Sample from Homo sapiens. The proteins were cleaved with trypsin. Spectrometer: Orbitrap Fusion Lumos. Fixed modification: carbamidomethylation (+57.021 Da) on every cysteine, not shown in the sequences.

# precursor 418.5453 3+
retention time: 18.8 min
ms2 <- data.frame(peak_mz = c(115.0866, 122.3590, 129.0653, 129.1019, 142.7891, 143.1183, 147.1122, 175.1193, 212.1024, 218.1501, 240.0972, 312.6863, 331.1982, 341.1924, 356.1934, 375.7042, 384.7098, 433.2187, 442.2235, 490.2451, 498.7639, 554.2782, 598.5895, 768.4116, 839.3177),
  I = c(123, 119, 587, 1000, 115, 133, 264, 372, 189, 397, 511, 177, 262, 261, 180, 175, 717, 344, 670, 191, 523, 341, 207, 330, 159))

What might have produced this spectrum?
EQLDSGHRPSK
Posterior probability: 0.99

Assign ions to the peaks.
129.1019 y1-H2O, 384.7098 y7^2, 442.2235 y8^2, 498.7639 y9^2, 240.0972 b2-H2O, 433.2187 y8-H2O^2, 554.2782 y10-NH3^2, 768.4116 y7, 147.1122 y1, 331.1982 y3, 341.1924 y6^2, 312.6863 y5^2, 375.7042 y7-H2O^2

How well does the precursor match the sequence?
The m/z should be 418.5459 in theory, so the error is -1.5 ppm.

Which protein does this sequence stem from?
Reticulophagy regulator 1 (RETREG1, Q9H6L5), residues 378 to 388.

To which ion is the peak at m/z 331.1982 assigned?
m/z 331.1982 is due to y3, that is, the last 3 residues (PSK), charge 1+.

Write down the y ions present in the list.
y1, y3, y5, y6, y7, y8 and y9.